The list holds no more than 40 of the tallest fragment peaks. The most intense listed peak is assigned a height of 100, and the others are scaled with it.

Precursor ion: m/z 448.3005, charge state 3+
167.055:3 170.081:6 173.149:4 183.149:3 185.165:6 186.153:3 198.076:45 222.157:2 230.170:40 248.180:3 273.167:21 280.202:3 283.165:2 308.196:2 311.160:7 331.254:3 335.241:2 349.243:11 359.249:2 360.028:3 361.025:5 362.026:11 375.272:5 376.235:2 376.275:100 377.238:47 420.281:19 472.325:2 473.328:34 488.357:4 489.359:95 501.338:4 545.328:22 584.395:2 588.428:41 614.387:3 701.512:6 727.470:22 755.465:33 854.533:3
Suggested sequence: (tmt)-FAPPLVIK(tmt)
Estimated confidence: confident
Modifications: a TMT 6/10/11-plex tag on the N-terminus and a TMT 6/10/11-plex tag on K8
Formula: C61[13C]8H113N11[15N]2O13
Calculated mass: 1341.8790 Da
Cleavages seen: 6 of 7
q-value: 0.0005
Protein: Ornithine aminotransferase, mitochondrial (OAT, P04181)
Position in protein: 414-421
Observed mass: 1341.880 Da
Order not fixed by the main ion series: A2-P3
Peaks accounted for:
376.275 → y1+
489.359 → y2+
588.428 → y3+
701.512 → y4+
377.238 → b1+
545.328 → b3+
755.465 → b5+
854.533 → b6+
359.249 → y1-NH3+
349.243 → a1+
420.281 → a2+
727.470 → a5+
308.196 → internal PPL
230.170 → intact tag

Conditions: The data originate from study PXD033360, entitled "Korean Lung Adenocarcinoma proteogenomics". The sample analysed here came from Homo sapiens. Sample details: material: lung tissue; clinical group: never-smoker lung adenocarcinoma without EGFR or ALK alteration; extract: tryptic peptides, high-pH reversed-phase fraction, global proteome; fraction: 7. Digestion of the proteins employed trypsin. Instrument used: Q Exactive. Fragmentation used: HCD.